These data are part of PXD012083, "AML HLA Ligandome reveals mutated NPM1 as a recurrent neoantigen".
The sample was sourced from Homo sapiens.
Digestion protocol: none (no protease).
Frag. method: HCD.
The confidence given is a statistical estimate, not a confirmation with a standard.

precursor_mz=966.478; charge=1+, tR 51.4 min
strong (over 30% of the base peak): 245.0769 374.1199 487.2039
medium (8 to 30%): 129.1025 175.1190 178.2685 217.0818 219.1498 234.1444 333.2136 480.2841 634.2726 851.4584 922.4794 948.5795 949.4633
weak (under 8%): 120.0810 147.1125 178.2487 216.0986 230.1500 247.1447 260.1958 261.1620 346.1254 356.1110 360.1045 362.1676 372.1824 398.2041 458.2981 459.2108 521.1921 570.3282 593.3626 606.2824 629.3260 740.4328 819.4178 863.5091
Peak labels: 147.1125 is y1 +K | 234.1444 is y2 +S | 333.2136 is y3 +V | 480.2841 is y4 +F | 593.3626 is y5 +I | 851.4584 is y7 +EE | 245.0769 is b2 +DE | 374.1199 is b3 +E | 487.2039 is b4 +I | 634.2726 is b5 +F | 129.1025 is y1-H2O | 217.0818 is a2 | 346.1254 is a3 | 459.2108 is a4 | 219.1498 is int FV-CO | 247.1447 is int FV | 261.1620 is int IF | 120.0810 is Imm-F
What it could be:
  DEEIFVSK, 99%
Formula: C43H67N9O16
Intensity explained: 67%
Cleavages seen: 7 of 7
Protein: Claspin (CLSPN, Q9HAW4)
Location: 47-54